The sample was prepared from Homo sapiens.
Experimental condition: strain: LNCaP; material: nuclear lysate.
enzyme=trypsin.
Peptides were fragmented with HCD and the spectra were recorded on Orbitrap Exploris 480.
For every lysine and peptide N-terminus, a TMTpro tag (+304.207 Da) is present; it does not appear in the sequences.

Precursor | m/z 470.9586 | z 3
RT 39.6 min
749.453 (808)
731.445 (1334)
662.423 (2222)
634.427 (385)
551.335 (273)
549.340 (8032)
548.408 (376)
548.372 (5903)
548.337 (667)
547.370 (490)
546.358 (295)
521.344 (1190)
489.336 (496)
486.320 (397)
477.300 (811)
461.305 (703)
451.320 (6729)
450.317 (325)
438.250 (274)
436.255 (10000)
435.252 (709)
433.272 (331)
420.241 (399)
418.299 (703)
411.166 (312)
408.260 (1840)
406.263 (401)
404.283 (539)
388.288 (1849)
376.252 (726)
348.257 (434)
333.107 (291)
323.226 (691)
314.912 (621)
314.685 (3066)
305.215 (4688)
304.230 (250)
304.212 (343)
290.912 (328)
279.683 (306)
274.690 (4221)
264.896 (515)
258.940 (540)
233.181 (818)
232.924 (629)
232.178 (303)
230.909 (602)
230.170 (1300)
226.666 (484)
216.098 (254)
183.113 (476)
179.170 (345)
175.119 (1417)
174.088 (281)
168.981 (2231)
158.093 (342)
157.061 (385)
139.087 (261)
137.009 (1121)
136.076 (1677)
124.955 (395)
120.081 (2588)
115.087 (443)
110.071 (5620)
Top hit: MILSNPK [secure]
Modifications: only the fixed ones
Calculated mass: 1409.8562 Da
Matched intensity: 54%
Bond coverage: 6 of 6
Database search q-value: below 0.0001
From protein: N-alpha-acetyltransferase 16, NatA auxiliary subunit (NAA16, Q6N069)
Residues: 35-41
Species: Homo sapiens
Residues the ladder does not order: none
Assignments:
y1 451.32
y2 548.37
y2^2 274.69
b1 436.26
b2 549.34
b3 662.42
b4 749.45
b4-H2O 731.45
a1 408.26
a2 521.34
a3 634.43
cleaved tag 305.22